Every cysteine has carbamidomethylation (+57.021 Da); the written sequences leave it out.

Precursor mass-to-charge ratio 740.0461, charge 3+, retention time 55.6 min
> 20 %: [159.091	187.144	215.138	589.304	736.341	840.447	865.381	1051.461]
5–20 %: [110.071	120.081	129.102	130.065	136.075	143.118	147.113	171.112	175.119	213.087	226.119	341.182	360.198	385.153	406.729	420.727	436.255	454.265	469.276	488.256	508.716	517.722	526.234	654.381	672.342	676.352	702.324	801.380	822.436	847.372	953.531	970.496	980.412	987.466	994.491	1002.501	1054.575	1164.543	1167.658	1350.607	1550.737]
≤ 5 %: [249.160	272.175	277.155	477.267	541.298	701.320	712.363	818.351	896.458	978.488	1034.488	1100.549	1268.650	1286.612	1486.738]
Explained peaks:
- y(1), 175.119
- y(3), 360.198
- y(4), 488.256
- y(5), 589.304
- y(6), 736.341
- y(7), 865.381
- y(8), 1051.461
- y(8)²⁺, 526.234
- y(9), 1164.543
- y(11), 1350.607
- y(15)²⁺, 896.458
- y(17)²⁺, 1002.501
- b(2), 215.138
- b(10), 1054.575
- b(11), 1167.658
- y(6)-CH4SO, 672.342
- y(7)-CH4SO, 801.380
- y(7)-H2O, 847.372
- y(8)-CH4SO, 987.466
- y(8)-NH3²⁺, 517.722
- y(9)-CH4SO, 1100.549
- y(11)-CH4SO, 1286.612
- y(17)-CH4SO²⁺, 970.496
- b(9)-H2O²⁺, 454.265
- a(2), 187.144
- internal-LG-CO, 143.118
- internal-LG, 171.112
- internal-PD, 213.087
- internal-PDK, 341.182
- internal-PDKLS, 541.298
- internal-PDKLSL, 654.381
- immonium W, 159.091
Top hit: TLPDKLSLGELWEM[Oxidation]TQGQR (confidence 99%)
Modified residues: oxidation on M14
Calculated monoisotopic mass: 2217.1100 Da
Mass error: +2.9 ppm
Matched intensity: 66%
Neutral mass: 2217.116 Da
Order not fixed by the main ion series: T1-L2, P3-D4, K5-L8, G9-E10, G17-Q18

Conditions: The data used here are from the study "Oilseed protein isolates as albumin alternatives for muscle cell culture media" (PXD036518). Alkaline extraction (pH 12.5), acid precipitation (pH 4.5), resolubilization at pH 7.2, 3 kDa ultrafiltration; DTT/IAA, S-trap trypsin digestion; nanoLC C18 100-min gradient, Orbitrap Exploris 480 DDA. Sample details: organism: Brassica napus; material: rapeseed protein isolate; extract: alkaline extraction, acid precipitation, soluble at pH 7.2, ultrafiltration 3 kDa. Proteins were digested with trypsin. Precursors were fragmented using HCD; instrument: Orbitrap Exploris 480.